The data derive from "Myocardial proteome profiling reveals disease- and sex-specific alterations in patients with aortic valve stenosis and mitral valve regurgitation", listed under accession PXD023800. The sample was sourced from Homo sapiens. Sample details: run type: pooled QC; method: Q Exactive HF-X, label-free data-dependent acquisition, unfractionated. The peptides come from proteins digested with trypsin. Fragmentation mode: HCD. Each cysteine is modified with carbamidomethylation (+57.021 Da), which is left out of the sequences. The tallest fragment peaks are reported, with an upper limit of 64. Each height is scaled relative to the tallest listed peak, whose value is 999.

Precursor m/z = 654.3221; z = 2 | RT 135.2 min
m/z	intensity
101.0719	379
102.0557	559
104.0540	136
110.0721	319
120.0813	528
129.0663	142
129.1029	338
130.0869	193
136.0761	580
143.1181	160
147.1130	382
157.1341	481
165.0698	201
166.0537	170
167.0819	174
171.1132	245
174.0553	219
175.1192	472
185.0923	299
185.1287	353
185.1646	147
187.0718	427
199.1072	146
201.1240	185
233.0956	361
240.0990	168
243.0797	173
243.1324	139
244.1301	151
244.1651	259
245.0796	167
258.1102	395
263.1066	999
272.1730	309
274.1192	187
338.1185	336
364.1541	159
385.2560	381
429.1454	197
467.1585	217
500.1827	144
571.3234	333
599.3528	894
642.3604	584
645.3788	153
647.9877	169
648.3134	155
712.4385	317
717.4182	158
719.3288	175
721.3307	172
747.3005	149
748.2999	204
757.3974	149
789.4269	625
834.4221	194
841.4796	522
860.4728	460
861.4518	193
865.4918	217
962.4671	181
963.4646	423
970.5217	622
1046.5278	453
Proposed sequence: M[Oxidation]W[Trp->Kynurenin]EELPEVVR
Certainty: 0.90
Modified residues: oxidation on M1 and oxidation to kynurenine on W2; Monoisotopic mass: 1306.6227 Da; Intensity explained: 22%; Bond coverage: 5 of 9; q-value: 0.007; From protein: D-beta-hydroxybutyrate dehydrogenase, mitochondrial (BDH1, Q02338); Species: Homo sapiens; Measured neutral mass: 1306.630 Da; Order not shown by the fragments: M1-W2, P6-V9
Peak assignments:
* 599.3528 = y5
* 970.5217 = y8
* 102.0557 = E immonium
* 841.4796 = y7
* 175.1192 = y1
* 338.1185 = b2
* 712.4385 = y6
* 467.1585 = b3
* 274.1192 = b2-CH4SO
* 104.0540 = M immonium